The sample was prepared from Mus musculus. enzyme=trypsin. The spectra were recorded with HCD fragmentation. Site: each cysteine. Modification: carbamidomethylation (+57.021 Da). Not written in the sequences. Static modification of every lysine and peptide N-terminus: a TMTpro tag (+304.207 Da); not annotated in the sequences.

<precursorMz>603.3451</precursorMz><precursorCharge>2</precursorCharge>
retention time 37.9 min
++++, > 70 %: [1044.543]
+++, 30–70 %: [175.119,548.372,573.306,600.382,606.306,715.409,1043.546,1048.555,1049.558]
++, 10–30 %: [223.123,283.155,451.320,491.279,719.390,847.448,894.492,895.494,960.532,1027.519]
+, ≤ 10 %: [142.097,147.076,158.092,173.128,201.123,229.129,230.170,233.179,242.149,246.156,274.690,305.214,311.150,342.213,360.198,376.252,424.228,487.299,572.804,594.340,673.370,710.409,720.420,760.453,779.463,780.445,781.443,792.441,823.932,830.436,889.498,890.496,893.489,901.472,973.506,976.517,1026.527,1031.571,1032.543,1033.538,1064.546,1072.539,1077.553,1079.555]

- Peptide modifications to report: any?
  No modification to report.

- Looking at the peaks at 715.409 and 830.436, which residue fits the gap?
  The spacing of 115.027 matches aspartate (D), whose residue mass is 115.027.

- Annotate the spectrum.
  158.092 (y1-NH3); 175.119 (y1); 229.129 (y2-NH3); 246.156 (y2); 305.214 (tag ion); 342.213 (y3-NH3); 376.252 (b1); 487.299 (y4); 491.279 (b2); 594.340 (p-H2O++); 600.382 (y5); 606.306 (b3); 715.409 (y6); 719.390 (b4); 830.436 (y7); 847.448 (b5); 960.532 (b6); 1031.571 (b7)

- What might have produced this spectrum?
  {"ADDLQLAR": 0.99}

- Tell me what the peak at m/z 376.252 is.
  The signal at m/z 376.252 corresponds to b1, namely the first residue (A), charge 1+.

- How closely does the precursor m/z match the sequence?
  Referenced to the computed m/z of 603.3441, the error is +1.7 ppm.

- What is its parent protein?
  Proline-rich transmembrane protein 3 (Prrt3, Q6PE13), residues 103 to 110.